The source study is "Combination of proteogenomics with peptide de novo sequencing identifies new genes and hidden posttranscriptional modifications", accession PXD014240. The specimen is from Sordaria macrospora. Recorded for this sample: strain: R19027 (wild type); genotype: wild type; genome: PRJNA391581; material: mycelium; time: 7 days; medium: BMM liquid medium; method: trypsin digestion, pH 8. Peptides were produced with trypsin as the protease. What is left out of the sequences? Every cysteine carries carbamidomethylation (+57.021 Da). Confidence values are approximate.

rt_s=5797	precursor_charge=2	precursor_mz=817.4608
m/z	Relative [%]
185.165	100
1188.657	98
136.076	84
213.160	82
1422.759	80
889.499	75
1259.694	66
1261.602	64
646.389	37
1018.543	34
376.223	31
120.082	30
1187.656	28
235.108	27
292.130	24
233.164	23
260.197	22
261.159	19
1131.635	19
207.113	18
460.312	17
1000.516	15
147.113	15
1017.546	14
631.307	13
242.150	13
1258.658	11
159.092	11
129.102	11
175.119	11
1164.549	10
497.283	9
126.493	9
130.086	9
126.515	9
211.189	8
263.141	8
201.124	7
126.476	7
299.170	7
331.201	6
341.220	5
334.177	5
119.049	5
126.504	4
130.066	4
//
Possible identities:
1) IVYAGLQGWWSILK (0.99)
PTMs: none; Mass error: +2.6 ppm; Matched intensity: 55%; Observed mass: 1632.907 Da
Peaks accounted for: 147.113 -> y1 | 260.197 -> y2 | 460.312 -> y4 | 646.389 -> y5 | 889.499 -> y7 | 1017.546 -> y8 | 1187.656 -> y10 | 213.160 -> b2 | 376.223 -> b3 | 129.102 -> y1-H2O | 130.086 -> y1-NH3 | 1000.516 -> y8-NH3 | 185.165 -> a2 | 201.124 -> internal SI | 207.113 -> internal YA-CO | 235.108 -> internal YA | 242.150 -> internal LQ | 263.141 -> internal VY | 292.130 -> internal YAG | 299.170 -> internal GLQ | 334.177 -> internal VYA | 136.076 -> Y immonium | 159.092 -> W immonium